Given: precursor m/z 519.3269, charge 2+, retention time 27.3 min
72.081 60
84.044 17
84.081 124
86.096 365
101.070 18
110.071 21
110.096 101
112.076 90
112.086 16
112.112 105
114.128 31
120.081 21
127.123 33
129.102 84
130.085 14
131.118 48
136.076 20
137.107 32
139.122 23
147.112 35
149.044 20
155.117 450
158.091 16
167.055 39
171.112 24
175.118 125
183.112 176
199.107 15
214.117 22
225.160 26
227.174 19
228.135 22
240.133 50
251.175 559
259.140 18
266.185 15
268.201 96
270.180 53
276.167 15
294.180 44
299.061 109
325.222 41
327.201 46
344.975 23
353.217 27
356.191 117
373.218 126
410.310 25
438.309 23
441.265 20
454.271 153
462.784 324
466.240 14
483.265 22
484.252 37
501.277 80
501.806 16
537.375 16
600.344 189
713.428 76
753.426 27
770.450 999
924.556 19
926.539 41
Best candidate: not identified

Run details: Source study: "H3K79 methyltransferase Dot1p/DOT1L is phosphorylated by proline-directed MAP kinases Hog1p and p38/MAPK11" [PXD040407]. Sample from Saccharomyces cerevisiae. The study maps sites on the H3K79 methyltransferase Dot1p that are phosphorylated by the MAP kinase Hog1p, using in vitro kinase assays with dead-kinase controls (Hog1p-K52R, Hog1p-D144A) to rule out co-purified kinases. This entry holds one run: Dot1p purified from a yeast hog1 slt2 double-knockout strain. Conditions of this sample: material: purified Dot1p protein (gel band). The digest was prepared with trypsin. Source instrument: Q Exactive HF.